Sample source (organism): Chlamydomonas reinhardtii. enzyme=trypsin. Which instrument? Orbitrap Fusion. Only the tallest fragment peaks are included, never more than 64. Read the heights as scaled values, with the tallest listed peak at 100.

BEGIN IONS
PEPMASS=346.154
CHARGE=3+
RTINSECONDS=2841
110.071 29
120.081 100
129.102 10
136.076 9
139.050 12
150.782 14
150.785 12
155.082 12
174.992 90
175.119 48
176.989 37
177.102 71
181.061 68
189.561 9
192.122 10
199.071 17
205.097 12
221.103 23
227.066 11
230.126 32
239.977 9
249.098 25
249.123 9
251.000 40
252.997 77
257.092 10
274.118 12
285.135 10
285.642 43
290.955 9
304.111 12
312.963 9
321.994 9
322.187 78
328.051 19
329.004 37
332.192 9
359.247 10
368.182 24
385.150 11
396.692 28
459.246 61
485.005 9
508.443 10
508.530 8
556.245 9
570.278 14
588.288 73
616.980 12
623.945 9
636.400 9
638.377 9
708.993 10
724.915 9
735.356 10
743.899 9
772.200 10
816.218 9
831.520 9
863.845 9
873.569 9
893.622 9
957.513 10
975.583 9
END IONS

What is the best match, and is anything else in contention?
EDGFEHFR (99%)

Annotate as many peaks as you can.
  175.119 y1
  322.187 y2
  459.246 y3
  230.126 y3(2+)
  588.288 y4
  735.356 y5
  368.182 y5(2+)
  396.692 y6(2+)
  570.278 y4-18
  285.642 y4-18(2+)
  227.066 b2-18
  110.071 imm. H
  120.081 imm. F

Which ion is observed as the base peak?
The ion imm. F accounts for m/z 120.081: the immonium ion of phenylalanine.